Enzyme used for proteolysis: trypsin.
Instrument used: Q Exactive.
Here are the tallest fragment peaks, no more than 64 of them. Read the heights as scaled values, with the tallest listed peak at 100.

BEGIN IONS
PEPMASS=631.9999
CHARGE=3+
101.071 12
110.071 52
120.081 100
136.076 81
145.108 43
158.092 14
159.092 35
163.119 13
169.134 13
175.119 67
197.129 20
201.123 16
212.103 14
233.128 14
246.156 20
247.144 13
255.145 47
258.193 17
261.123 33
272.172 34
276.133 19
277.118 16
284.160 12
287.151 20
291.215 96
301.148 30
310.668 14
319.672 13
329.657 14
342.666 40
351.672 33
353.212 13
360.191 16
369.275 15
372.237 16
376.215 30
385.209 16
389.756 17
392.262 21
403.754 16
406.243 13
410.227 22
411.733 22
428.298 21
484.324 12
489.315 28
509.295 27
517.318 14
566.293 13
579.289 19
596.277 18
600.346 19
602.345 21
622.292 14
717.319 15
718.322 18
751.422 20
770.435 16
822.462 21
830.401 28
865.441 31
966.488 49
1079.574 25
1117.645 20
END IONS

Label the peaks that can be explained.
110.07 → imm(H)
136.08 → imm(Y)
145.11 → whole tag
158.09 → y1-17
175.12 → y1
301.15 → b4^2+
342.67 → b5-18^2+
351.67 → b5^2+
566.29 → y4
751.42 → b6-64
865.44 → y7
966.49 → y8
1079.57 → y9

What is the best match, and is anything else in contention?
#1 [+144.1021]-M[+15.9949]ATHTLITGLEEYVR, near certain, 99%

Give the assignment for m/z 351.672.
The ion at m/z 351.672 is b5^2+, corresponding to the first 5 residues (MATHT), charge 2+.